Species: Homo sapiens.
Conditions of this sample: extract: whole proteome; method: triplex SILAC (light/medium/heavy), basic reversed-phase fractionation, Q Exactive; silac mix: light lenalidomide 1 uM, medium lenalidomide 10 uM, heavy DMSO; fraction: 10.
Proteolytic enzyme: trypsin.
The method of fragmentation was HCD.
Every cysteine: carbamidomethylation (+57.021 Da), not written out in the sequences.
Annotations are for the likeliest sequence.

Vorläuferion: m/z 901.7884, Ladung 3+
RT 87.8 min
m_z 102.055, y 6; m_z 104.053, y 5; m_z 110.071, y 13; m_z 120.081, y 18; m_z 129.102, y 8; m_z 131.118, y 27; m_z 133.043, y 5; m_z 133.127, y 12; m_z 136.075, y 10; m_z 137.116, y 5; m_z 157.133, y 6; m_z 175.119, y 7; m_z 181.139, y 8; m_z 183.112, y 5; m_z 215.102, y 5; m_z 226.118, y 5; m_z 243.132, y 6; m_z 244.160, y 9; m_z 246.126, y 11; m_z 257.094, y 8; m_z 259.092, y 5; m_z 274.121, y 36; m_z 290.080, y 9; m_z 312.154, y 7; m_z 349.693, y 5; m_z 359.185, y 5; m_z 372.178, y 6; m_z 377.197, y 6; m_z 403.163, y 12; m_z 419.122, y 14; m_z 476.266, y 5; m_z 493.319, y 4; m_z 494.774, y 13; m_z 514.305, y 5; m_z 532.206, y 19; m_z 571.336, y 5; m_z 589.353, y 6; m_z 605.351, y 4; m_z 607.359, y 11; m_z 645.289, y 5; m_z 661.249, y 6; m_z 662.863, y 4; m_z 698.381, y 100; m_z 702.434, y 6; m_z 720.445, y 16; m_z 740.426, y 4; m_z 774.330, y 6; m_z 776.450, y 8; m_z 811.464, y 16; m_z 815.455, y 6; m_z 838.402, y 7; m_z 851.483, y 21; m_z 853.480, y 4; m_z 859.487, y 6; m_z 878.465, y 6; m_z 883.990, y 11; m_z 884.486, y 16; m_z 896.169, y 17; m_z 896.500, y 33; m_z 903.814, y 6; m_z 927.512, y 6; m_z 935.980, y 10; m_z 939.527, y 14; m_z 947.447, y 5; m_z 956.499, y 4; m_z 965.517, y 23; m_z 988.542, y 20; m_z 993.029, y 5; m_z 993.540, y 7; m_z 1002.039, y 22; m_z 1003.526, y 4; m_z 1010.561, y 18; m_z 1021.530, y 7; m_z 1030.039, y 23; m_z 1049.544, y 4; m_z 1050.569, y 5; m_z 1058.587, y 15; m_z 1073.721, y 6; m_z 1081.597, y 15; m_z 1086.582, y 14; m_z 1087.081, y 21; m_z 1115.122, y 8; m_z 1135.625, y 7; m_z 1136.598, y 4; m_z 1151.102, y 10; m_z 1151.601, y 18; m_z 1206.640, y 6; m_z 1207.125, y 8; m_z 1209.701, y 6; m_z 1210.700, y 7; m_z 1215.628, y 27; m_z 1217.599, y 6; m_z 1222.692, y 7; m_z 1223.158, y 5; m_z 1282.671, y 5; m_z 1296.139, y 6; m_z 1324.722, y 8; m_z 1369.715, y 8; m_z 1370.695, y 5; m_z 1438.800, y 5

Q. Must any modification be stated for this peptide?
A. Nope.

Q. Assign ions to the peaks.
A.
y6: 698.38
b2: 274.12
y21(2+): 1215.63
y17(2+): 965.52
y18(2+): 1030.04
y19(2+) M+1: 1087.08
b4: 532.21
y20(2+) M+1: 1151.60
y9: 1010.56
y16(2+) M+1: 884.49
y7: 811.46
y10: 1081.60
y19(2+): 1086.58
y8: 939.53
internal-CEE: 419.12
b3: 403.16
y16(2+): 883.99
a2: 246.13
y20(2+): 1151.10
imm Y: 136.08
internal-CE: 290.08
y12: 1324.72
y9-17: 993.54
y1: 175.12
y11 M+1: 1210.70
y18-17(2+): 1021.53
b14-18(2+): 838.40
b6: 774.33
internal-EL: 243.13
imm E: 102.06
internal-EEL: 372.18
y11: 1209.70
imm C(cam): 133.04
y4: 514.31
internal-EE: 259.09
b5: 645.29
y6(2+): 349.69
y12(2+): 662.86
y17-18(2+): 956.50
y11(2+): 605.35

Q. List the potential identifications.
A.
1. LCEELEYSELLDKAAQIPSPLER | 99%

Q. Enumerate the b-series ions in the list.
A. b2, b3, b4, b5 and b6.

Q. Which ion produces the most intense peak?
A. m/z: 698.381 | Ion: y6 | Description: the last 6 residues (PSPLER), charge 1+

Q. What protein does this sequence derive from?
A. Oxysterol-binding protein-related protein 3 (OSBPL3, Q9H4L5), residues 559 to 581.

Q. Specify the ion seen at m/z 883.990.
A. Peak m/z 883.990 -> y16(2+): the last 16 residues (SELLDKAAQIPSPLER), charge 2+.